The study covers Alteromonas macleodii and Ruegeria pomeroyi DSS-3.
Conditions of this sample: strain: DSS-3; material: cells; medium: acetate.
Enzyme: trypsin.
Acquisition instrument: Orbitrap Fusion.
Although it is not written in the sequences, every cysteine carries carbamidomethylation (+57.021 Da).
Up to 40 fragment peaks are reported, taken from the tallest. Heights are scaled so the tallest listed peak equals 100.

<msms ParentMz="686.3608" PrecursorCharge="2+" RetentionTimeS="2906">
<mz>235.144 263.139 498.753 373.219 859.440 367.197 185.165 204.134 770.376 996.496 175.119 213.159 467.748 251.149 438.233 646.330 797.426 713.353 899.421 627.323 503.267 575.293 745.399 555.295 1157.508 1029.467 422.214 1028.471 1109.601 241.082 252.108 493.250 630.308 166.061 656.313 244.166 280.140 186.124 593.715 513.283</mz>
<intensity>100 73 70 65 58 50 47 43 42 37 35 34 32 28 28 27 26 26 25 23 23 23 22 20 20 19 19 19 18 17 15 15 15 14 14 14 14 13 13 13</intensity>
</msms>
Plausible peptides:
#1 YVIHNVAHAYGK | 0.99
Formula: C64H94N18O16
Calculated mass: 1370.7095 Da
Share of listed intensity explained: 63%
Backbone bonds with an ion: 9 of 11
Taxon: Ruegeria pomeroyi
Precursor neutral mass: 1370.707 Da
Residues whose order the peaks leave open: Y1-V2, G11-K12
Fragment assignments: 186.124 y2-H2O, 204.134 y2, 235.144 a2, 251.149 internal IH, 252.108 internal HN, 263.139 b2, 280.140 internal AHA, 367.197 y3, 422.214 internal HNVA, 438.233 y4, 467.748 b8++, 498.753 y9++, 503.267 b9++, 513.283 b4, 555.295 y10++, 575.293 y5, 627.323 b5, 646.330 y6, 745.399 y7, 797.426 b7, 859.440 y8, 996.496 y9
Probable co-eluting peptide: VLEEEGPQDPTR, 2+, precursor 685.33. Ions: 175.119 y1, 213.159 b2, 373.219 y3, 713.353 y6, 770.376 y7, 899.421 y8, 1157.508 y10